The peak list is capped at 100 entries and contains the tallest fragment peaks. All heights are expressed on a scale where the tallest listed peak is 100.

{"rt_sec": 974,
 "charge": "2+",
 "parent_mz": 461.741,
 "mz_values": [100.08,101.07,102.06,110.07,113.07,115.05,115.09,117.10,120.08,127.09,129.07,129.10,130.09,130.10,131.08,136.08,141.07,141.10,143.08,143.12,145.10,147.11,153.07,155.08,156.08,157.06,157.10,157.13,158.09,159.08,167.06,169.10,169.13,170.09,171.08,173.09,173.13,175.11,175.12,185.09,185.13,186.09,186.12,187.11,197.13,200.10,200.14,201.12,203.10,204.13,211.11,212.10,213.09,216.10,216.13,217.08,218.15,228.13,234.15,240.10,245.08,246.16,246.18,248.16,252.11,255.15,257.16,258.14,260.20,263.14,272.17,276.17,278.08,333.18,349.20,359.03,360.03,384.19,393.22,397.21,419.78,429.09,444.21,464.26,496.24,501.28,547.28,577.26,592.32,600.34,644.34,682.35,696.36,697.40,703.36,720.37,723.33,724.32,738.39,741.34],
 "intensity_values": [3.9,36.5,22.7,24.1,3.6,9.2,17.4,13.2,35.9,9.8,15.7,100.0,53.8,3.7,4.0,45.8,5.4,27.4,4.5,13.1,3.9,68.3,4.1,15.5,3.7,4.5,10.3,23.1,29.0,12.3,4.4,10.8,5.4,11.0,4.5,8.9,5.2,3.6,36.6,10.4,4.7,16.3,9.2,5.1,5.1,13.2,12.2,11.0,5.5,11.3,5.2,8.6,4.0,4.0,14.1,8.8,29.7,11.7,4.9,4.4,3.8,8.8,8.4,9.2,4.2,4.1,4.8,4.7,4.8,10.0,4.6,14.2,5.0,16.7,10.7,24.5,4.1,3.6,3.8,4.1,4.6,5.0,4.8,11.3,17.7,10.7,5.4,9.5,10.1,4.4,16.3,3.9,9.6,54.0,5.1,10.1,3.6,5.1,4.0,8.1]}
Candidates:
  TTQQAFAR, very likely
Modifications: none; Elemental formula: C39H63N13O13; Cleavages seen: 6 of 7; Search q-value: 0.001; Residues the ladder does not order: none
Fragment assignments:
y(1) 175.12
y(2) 246.16
y(3) 393.22
y(4) 464.26
y(5) 592.32
y(6) 720.37
b(2) 203.10
y(1)-NH3 158.09
y(6)-NH3 703.36
b(2)-H2O 185.09
a(2) 175.11
imm Q 101.07
imm F 120.08

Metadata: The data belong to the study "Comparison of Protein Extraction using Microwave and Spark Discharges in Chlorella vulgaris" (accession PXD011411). Source species: Chlorella vulgaris. The sample: material: whole cells; treatment: spark discharge; extract: pellet; time: directly processed. Cleaved with trypsin. Mass spectrometer Q Exactive, fragmentation HCD.